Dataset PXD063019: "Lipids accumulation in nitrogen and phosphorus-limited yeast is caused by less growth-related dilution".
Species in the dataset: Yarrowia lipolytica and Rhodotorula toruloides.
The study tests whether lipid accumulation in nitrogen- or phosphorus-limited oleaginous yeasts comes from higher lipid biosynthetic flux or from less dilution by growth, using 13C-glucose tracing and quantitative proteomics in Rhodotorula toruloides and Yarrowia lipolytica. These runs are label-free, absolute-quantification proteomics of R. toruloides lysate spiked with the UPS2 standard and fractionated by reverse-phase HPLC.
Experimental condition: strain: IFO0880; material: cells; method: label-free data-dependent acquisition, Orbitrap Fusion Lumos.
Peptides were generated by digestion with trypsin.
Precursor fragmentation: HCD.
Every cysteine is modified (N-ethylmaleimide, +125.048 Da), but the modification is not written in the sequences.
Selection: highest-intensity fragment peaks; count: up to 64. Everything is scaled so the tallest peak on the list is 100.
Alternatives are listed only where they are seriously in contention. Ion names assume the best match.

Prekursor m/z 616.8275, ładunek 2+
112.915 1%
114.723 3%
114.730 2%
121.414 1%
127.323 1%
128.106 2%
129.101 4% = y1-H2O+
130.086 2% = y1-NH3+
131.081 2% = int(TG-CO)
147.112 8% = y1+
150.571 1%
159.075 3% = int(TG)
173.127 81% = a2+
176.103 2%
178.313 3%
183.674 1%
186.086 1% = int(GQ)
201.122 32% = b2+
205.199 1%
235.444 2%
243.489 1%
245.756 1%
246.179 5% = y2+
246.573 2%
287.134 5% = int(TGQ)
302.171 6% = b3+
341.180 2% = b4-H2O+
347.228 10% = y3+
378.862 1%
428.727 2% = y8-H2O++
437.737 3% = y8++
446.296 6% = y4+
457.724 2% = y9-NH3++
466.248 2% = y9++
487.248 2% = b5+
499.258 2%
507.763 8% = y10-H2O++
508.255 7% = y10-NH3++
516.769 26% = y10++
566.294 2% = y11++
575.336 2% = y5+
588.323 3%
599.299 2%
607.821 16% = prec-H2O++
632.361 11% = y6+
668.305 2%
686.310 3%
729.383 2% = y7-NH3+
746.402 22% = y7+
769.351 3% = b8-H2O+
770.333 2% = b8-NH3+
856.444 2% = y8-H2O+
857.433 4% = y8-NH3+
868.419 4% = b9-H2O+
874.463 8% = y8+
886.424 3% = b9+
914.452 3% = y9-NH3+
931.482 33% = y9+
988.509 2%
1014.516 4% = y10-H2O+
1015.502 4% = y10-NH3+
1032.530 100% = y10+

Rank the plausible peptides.
TVTGQNGEVTVK, almost certain, 99%

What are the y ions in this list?
y1, y2, y3, y4, y5, y6, y7, y8, y9, y10 and y11.

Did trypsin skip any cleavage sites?
It has none.

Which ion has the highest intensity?
m/z 1032.530 = y10+; the last 10 residues (TGQNGEVTVK), charge 1+.

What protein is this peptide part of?
BY PROTMAP: gi|472586791|gb|EMS24310.1| RNA polymerase II transcription factor b subunit 1 [Rhodosporidium toruloides NP11] (FGENESH: predicted gene_3.475, A0A0K3CB93, Rhodotorula toruloides), residues 236 to 247 (not unique: other genes encoding it, 3).